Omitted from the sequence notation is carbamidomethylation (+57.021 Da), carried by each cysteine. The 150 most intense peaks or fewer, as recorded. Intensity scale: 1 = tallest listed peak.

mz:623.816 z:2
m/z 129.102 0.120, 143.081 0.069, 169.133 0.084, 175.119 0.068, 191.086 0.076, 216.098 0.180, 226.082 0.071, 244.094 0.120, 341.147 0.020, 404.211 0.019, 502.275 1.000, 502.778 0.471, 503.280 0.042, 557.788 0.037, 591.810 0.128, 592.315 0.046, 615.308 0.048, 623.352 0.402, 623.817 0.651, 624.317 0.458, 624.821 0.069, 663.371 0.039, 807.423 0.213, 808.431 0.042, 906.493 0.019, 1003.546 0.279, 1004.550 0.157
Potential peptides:
  NEPVGSHLTHR | secure
Mods: none; Chemical formula: C52H83N19O17; Theoretical neutral mass: 1245.6214 Da; Bonds covered: 5 of 10; Protein: Glycosyl transferase (wbpZ, Q88LX5); Position in protein: 50-60; Species: Pseudomonas putida; Measured neutral mass: 1245.617 Da; Order not fixed by the main ion series: N1-E2, G5-S6, H7-H10
Ions assigned:
y9²⁺	502.275
precursor²⁺	623.817
y9²⁺ M+1	502.778
precursor²⁺ M+1	624.317
y9	1003.546
y7	807.423
a2	216.098
y9 M+1	1004.550
b2	244.094
b2-H2O	226.082
precursor²⁺ M+2	624.821
y1	175.119
precursor-NH3²⁺	615.308
y7 M+1	808.431
y9²⁺ M+2	503.280
y5	663.371
y10-H2O²⁺	557.788
b3	341.147
y8	906.493

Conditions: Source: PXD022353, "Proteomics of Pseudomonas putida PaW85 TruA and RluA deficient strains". Sample species: Pseudomonas putida KT2440. Recorded for this sample: strain: PaW85 (KT2440 isogenic); material: whole cells; genotype: rluA deletion; medium: M9 glucose + casamino acids; time: mid-log phase. The protease here was trypsin. Acquired on LTQ Orbitrap XL.